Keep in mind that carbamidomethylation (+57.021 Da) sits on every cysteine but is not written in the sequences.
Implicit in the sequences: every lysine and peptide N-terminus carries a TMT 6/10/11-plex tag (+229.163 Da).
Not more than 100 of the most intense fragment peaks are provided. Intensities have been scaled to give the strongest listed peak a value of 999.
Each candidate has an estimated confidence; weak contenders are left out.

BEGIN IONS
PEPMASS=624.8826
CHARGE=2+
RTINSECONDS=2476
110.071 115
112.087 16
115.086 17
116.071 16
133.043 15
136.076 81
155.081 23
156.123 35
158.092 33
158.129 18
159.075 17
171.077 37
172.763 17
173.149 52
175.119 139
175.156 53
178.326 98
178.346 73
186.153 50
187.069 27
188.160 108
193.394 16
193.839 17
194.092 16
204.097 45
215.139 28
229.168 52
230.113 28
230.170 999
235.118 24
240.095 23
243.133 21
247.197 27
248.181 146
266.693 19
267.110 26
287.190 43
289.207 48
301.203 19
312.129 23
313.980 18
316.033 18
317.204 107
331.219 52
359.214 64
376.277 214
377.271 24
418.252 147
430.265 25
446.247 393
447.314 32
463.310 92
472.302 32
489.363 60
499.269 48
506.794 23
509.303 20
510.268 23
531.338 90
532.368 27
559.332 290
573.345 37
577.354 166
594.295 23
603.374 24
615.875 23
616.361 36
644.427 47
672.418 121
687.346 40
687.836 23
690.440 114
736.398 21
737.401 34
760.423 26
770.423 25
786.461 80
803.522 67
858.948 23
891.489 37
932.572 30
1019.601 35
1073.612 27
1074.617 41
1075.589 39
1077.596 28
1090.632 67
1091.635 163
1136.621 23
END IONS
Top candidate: SEIINSK
Posterior probability: 99%
Calculated monoisotopic mass: 1247.7491 Da
Precursor mass error: +1.2 ppm
Matched intensity: 51%
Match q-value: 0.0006
From protein: Transmembrane protein 43 (TMEM43, Q9BTV4)
Residues: 153-159
Species: Homo sapiens
Measured neutral mass: 1247.751 Da
Stretches of unproven order: none
Annotation: 376.277: y1; 463.310: y2; 577.354: y3; 690.440: y4; 803.522: y5; 932.572: y6; 317.204: b1; 446.247: b2; 559.332: b3; 672.418: b4; 786.461: b5; 289.207: a1; 418.252: a2; 531.338: a3; 615.875: parent-H2O++; 230.170: cleaved tag

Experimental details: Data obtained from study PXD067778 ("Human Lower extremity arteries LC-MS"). Sample species: Homo sapiens. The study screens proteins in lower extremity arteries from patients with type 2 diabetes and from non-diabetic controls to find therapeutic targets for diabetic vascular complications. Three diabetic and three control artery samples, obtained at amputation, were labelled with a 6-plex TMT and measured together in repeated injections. Sample details: material: lower extremity artery. enzyme=trypsin. The measurements used TripleTOF 5600 as the mass spectrometer and HCD for fragmentation.